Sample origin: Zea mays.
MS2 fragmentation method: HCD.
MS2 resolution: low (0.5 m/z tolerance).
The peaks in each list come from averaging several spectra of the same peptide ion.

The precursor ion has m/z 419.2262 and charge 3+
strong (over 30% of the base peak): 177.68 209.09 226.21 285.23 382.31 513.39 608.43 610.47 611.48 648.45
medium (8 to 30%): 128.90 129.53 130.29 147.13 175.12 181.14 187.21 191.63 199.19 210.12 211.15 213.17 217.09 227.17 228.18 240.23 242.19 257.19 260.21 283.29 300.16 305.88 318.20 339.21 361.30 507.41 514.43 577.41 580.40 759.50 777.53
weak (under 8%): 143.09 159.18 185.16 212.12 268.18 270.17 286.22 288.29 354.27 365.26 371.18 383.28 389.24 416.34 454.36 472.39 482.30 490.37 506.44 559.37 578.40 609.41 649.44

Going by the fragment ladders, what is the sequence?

With a charge of 3+, the precursor at m/z 419.2262 amounts to 1254.657 Da as a neutral molecule.

Series: y; read from: C-terminus; start: water plus a proton (19.018):
y1 147.13: +128.11 = K/Q
y2 260.21: +113.08 = L/I
y3 361.30: +101.09 = T
y4 490.37: +129.07 = E
y5 577.41: +87.04 = S
y6 648.45: +71.04 = A
y7 777.53: +129.08 = E
Whole peptide (MH+) minus the last y ion: 478.13 = a gap (residues unknown)

The b ladder begins at 1.007 (a proton) and is read from the N-terminus:
b2 228.18: +227.17 = possibly A + R, or K/Q + V, or L/I + N
b3 285.23: +57.05 = G
b4 382.31: +97.08 = P
b6 608.43: +226.12 = possibly E + P, or L/I + L/I

The complement of y 777.53 lies 96.83 from b 382.31: P

These steps get as far as {227.17}GPPEASETL(K/Q), leaving the gaps open. L is written for L/I.

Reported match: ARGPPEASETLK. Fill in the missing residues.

Gap 227.17 -> AR (227.138)
Peptide mass: 1254.657 Da (calculated).

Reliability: 99%
Fragment assignments: 147.13 [y1]; 181.14 [y3(2+)]; 191.63 [b4(2+)]; 211.15 [b2-17]; 228.18 [b2]; 240.23 [b5(2+)]; 257.19 [a3]; 260.21 [y2]; 268.18 [b3-17]; 285.23 [b3]; 354.27 [a4]; 361.30 [y3]; 365.26 [b4-17]; 382.31 [b4]; 383.28 [b4 13C]; 389.24 [y7(2+)]; 472.39 [y4-18]; 490.37 [y4]; 559.37 [y5-18]; 577.41 [y5]; 578.40 [y5 13C]; 608.43 [b6]; 609.41 [b6 13C]; 648.45 [y6]; 649.44 [y6 13C]; 777.53 [y7]